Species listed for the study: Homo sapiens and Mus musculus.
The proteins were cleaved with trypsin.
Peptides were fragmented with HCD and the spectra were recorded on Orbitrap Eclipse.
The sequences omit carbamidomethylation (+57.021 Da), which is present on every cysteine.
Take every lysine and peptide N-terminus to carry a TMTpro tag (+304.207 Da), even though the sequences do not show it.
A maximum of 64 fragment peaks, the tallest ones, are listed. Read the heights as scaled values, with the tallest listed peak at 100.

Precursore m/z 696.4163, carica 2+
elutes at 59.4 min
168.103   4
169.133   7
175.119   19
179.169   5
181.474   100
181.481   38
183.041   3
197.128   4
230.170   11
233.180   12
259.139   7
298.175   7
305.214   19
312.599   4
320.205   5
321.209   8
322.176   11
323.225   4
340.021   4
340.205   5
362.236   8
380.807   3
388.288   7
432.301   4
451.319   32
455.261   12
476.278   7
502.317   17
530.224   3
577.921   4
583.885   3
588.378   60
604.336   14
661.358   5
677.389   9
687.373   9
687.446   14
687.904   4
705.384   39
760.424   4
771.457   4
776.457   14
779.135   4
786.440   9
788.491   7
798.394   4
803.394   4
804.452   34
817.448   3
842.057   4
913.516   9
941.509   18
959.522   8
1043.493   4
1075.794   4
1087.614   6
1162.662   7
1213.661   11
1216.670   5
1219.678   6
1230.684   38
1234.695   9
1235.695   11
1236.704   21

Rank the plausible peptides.
GNQTVHK
Match confidence: confident, 99%

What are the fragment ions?
mz,ion
305.21,tag ion
362.24,b1
451.32,y1
476.28,b2
588.38,y2
604.34,b3
677.39,a4
687.37,b4-H2O
687.45,y3
687.90,prec-NH3++
705.38,b4
776.46,a5
786.44,b5-H2O
788.49,y4
804.45,b5
913.52,a6
941.51,b6

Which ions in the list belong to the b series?
b1, b2, b3, b4, b5 and b6.

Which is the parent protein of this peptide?
Glutaminase kidney isoform, mitochondrial (Gls, D3Z7P3, Mus musculus), residues 662 to 668.

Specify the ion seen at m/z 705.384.
The signal at m/z 705.384 corresponds to b4, namely the first 4 residues (GNQT), charge 1+.

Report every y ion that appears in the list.
y1, y2, y3 and y4.